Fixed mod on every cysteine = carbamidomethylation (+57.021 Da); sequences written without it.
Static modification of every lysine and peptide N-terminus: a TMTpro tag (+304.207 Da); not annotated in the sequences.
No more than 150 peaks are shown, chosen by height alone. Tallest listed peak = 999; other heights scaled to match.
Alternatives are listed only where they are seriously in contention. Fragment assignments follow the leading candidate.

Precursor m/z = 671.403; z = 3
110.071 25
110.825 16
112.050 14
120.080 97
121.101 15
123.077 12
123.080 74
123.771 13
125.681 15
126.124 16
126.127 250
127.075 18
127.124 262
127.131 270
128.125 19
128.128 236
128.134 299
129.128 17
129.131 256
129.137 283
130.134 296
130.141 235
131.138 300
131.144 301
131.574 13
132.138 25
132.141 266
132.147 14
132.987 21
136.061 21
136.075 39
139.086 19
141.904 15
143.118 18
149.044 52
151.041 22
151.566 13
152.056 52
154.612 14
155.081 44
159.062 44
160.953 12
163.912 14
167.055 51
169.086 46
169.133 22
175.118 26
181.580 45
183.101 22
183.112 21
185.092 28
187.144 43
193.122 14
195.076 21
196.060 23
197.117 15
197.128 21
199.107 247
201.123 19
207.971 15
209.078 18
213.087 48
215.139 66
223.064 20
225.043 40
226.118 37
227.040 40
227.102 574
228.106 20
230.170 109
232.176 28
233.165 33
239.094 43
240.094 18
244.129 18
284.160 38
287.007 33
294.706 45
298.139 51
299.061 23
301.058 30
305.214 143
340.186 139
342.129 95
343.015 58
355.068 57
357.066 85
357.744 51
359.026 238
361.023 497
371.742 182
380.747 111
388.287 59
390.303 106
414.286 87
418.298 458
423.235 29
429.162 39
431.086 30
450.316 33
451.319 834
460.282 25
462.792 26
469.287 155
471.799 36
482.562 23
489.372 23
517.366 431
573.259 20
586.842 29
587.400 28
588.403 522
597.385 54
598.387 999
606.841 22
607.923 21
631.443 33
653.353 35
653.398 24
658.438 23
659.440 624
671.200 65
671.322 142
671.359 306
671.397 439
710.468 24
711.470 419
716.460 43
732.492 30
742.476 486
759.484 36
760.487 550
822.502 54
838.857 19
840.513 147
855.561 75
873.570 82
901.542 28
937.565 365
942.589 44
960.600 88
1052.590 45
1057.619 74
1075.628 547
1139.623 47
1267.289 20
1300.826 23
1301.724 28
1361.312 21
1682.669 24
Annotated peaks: y1 +K (451.319), y2 +F (598.387), y3 +L (711.470), y4 +E (840.513), y5 +P (937.565), y5 2+ (469.287), y6 +D (1052.590), y7 +S (1139.623), b1 +I (418.298), b2 +V (517.366), b3 +A (588.403), b4 +A (659.440), b5 +T (760.487), b6 +L (873.570), b7 +S (960.600), b8 +D (1075.628), b10 +PE (1301.724), y4-H2O (822.502), y5-H2O 2+ (460.282), b5-H2O (742.476), b6-H2O (855.561), b7-H2O (942.589), b8-H2O (1057.619), a1 (390.303), a2 (489.372), a4 (631.443), a5 (732.492), precursor 3+ (671.397), int(LS-H2O) (183.112), int(DP-CO) (185.092), int(TL-CO) (187.144), int(TL-H2O) (197.128), int(PE-CO) (199.107), int(LS) (201.123), int(DP) (213.087), int(TL) (215.139), int(AAT-H2O) (226.118), int(PE) (227.102), int(AAT) (244.129), int(PEL) (340.186), int(DPE) (342.129), int(SDPE) (429.162), imm. F (120.080), whole tag (305.214), tag reporter (126.124), tag reporter (126.127), tag reporter (127.124), tag reporter (127.131), tag reporter (128.125), tag reporter (128.128), tag reporter (128.134), tag reporter (129.128), tag reporter (129.131), tag reporter (129.137), tag reporter (130.134), tag reporter (130.141), tag reporter (131.138), tag reporter (131.144), tag reporter (132.138), tag reporter (132.141), tag reporter (132.147), int(PE) iso1 (228.106)
Top hit: IVAATLSDPELFK (99%)
Modifications: only the fixed ones | Formula: C81[13C]14H156N16[15N]4O26 | Monoisotopic mass: 2011.1851 Da | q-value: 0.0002 | From protein: Aspartate aminotransferase, cytoplasmic (Got1, P05201) | Position in protein: 306-318 | Taxon: Mus musculus

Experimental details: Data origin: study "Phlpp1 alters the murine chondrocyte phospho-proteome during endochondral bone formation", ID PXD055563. The sample was sourced from Mus musculus. Sample details: material: chondrocytes; extract: phosphopeptide enriched (Fe-NTA); fraction: 01. Proteins were digested with trypsin. Spectrometer: Orbitrap Fusion Lumos.